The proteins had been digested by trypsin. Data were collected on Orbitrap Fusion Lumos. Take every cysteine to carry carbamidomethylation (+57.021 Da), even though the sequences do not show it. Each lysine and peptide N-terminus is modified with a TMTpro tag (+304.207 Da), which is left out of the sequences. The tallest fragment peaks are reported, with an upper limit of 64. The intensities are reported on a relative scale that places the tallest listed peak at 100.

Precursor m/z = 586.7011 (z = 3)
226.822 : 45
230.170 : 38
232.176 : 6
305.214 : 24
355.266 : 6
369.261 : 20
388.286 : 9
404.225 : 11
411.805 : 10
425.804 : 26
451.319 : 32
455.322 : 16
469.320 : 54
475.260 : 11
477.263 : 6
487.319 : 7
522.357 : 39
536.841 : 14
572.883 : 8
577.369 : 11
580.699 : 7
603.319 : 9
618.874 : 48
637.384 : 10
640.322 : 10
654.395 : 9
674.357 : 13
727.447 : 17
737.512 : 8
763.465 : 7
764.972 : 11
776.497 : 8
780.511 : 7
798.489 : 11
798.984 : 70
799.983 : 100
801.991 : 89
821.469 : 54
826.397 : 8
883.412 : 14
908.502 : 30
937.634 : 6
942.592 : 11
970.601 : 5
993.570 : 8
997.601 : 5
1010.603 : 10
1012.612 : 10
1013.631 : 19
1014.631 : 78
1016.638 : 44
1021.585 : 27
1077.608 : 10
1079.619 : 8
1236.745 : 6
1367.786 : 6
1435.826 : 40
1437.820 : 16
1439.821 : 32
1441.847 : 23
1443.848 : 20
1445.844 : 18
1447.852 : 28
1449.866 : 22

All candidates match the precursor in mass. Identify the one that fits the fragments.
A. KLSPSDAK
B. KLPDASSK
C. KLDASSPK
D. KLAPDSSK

KLSPSDAK, listed as A.

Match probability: 0.99
Annotated peaks: 305.21 (whole tag), 369.26 (b1 2+), 425.80 (b2 2+), 451.32 (y1), 469.32 (b3 2+), 522.36 (y2), 580.70 (parent-H2O 3+), 618.87 (b6 2+), 637.38 (y3), 654.40 (b7 2+), 737.51 (b1), 821.47 (y5), 908.50 (y6), 937.63 (b3), 1021.59 (y7), 1236.75 (b6)